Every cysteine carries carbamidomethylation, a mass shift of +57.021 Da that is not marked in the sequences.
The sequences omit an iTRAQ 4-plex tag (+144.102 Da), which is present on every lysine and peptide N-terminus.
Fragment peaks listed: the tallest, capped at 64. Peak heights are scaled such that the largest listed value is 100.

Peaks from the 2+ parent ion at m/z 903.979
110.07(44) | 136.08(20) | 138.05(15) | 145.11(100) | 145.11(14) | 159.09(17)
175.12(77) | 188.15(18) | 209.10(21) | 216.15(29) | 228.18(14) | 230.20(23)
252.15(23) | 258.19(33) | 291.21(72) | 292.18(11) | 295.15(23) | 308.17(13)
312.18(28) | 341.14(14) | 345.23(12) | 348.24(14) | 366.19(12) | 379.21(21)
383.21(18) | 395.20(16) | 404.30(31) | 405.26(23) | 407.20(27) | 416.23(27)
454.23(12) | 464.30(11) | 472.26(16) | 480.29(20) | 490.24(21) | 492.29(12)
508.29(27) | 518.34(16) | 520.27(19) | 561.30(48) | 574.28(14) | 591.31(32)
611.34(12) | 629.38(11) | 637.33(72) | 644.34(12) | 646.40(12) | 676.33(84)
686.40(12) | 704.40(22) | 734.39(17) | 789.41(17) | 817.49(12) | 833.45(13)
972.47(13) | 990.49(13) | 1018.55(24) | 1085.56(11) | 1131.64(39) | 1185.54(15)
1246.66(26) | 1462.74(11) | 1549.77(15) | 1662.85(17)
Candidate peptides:
  LSTDDLNSLIAHAHR: very strong, 99%
Elemental formula: C74[13C]3H127N24[15N]O25 | Matched intensity: 51% | Bond coverage: 12 of 14 | Protein match: MICOS complex subunit Mic60 (Immt, Q8CAQ8) | Species: Mus musculus | Precursor neutral mass: 1805.943 Da
Fragment ions:
imm. H 110.07
cleaved tag 145.11
y1 175.12
internal AH 209.10
a1 230.20
b1 258.19
y2-NH3 295.15
y2 312.18
b2 345.23
y3-NH3 366.19
y3 383.21
y4 520.27
b4 561.30
y5-NH3 574.28
y5 591.31
b5 676.33
y6 704.40
b6 789.41
b8-H2O 972.47
b8 990.49
y9 1018.55
b9-H2O 1085.56
y10 1131.64
y11 1246.66
y13 1462.74
y14 1549.77

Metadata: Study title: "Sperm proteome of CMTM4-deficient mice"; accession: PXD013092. Material from Mus musculus was analysed. Sample details: material: sperm; itraq mix: Cmtm4 knockout and wild type. Protease for the digest: trypsin. The instrument used was Q Exactive.